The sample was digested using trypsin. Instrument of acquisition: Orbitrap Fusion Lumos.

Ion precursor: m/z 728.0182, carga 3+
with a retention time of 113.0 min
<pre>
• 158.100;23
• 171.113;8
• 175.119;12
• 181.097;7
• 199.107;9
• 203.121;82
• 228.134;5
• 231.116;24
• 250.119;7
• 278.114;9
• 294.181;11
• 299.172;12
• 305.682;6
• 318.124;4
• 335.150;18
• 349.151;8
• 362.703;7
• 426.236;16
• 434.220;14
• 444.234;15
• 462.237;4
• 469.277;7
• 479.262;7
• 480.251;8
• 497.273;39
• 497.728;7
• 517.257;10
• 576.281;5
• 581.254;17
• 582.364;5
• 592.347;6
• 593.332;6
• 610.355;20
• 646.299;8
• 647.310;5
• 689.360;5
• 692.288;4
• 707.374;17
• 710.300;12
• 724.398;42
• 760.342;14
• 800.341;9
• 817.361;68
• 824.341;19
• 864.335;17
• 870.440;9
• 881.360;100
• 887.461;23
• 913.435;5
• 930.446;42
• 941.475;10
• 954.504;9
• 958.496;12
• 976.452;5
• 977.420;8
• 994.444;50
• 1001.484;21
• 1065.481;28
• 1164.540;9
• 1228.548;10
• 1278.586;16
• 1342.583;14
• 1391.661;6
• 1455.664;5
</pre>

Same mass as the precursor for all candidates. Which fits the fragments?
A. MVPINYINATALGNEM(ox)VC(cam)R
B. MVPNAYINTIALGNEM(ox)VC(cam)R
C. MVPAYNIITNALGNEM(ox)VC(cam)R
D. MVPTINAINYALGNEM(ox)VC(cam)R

Choose D, MVPTINAINYALGNEM(ox)VC(cam)R. Matched b and y ions per candidate: 12 for A, 12 for B, 12 for C and 15 for D.

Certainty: confident
Marked peaks:
881.360,y7
203.121,a2
817.361,y7-64
994.444,y8
930.446,y8-64
497.273,PTINA internal
1065.481,y9
231.116,b2
1001.484,y9-64
610.355,PTINAI internal
824.341,y6
335.150,y2
864.335,y7-17
581.254,y4
1278.586,y11-64
426.236,PTIN internal
434.220,y3
760.342,y6-64
1342.583,y11
710.300,y5
299.172,INA internal
175.119,y1
517.257,y4-64
1228.548,y10
1164.540,y10-64
278.114,NY internal
199.107,PT internal
954.504,b9
977.420,y8-17
171.113,LG internal
646.299,y5-64
349.151,NYA internal
181.097,PT-18 internal
497.728,y8(2+)
250.119,NY-28 internal
1455.664,y12
228.134,IN internal
692.288,y5-18
318.124,y2-17
462.237,AINY internal